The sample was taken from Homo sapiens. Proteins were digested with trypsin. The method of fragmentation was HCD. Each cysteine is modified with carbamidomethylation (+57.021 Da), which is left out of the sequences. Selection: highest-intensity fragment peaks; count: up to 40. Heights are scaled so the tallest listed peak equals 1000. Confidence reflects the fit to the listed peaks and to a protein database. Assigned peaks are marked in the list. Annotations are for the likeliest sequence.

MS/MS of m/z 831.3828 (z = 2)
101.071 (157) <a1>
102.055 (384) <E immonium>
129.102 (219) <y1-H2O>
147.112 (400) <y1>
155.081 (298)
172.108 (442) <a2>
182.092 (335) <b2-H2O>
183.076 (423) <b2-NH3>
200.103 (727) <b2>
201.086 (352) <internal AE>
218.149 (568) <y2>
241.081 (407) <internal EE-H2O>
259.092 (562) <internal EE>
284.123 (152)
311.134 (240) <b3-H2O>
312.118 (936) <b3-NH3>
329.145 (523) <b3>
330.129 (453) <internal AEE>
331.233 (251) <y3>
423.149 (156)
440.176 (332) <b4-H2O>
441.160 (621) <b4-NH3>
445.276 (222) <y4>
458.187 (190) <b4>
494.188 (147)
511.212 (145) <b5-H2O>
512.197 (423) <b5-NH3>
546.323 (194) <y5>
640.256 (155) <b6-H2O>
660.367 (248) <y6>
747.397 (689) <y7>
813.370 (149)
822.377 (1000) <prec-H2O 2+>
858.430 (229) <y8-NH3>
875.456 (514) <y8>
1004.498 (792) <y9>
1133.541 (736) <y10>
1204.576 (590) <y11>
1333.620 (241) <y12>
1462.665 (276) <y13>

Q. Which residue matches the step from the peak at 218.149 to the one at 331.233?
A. gap=113.084; residue=leucine or isoleucine (L/I); residue mass=113.084

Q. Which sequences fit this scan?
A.
- QAEEAEEQSNTNLAK	near certain, 99%

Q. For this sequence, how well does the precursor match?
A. Computed m/z 831.3843, giving -1.8 ppm error.

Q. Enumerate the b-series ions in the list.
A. b2, b3 and b4.

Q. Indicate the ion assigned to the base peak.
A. mz=822.377; ion=prec-H2O 2+; description=the whole peptide after loss of water

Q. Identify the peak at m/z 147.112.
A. It is y1 at m/z 147.112: the last residue (K), charge 1+.